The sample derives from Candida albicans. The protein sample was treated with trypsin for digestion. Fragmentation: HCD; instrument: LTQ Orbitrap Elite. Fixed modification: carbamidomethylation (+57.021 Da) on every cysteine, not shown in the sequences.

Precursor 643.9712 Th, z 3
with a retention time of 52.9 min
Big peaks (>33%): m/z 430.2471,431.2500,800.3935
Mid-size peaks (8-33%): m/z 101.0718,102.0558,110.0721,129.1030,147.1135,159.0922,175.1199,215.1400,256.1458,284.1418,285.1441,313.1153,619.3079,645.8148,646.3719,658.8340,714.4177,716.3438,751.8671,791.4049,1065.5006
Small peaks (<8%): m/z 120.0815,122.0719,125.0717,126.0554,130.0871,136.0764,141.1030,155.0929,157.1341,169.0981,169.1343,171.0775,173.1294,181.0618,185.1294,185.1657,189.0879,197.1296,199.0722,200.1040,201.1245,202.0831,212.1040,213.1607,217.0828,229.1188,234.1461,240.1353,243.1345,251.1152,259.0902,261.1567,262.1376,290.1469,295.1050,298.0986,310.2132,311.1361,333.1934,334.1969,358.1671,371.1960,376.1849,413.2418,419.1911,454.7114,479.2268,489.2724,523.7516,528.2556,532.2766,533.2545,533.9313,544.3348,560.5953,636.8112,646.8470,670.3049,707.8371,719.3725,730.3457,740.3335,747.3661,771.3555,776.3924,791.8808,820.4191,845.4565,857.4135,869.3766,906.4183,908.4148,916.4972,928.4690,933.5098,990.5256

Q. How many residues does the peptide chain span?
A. It has 17 residues.

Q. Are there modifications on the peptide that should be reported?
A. None.

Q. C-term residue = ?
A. Arginine (R)

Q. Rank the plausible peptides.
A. ESNPADGRENLQSIEDR
Probability: 0.99
Next best: none

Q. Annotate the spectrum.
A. 101.0718 is Q immonium | 102.0558 is a(1) | 175.1199 is y(1) | 189.0879 is a(2) | 199.0722 is b(2)-18 | 217.0828 is b(2) | 290.1469 is y(2) | 313.1153 is b(3)-18 | 419.1911 is y(3) | 532.2766 is y(4) | 533.9313 is y(14)^3+ | 619.3079 is y(5) | 658.8340 is y(11)^2+ | 707.8371 is y(12)-17^2+ | 716.3438 is y(12)^2+ | 730.3457 is y(6)-17 | 747.3661 is y(6) | 751.8671 is y(13)^2+ | 791.8808 is y(14)-17^2+ | 800.3935 is y(14)^2+ | 857.4135 is y(15)^2+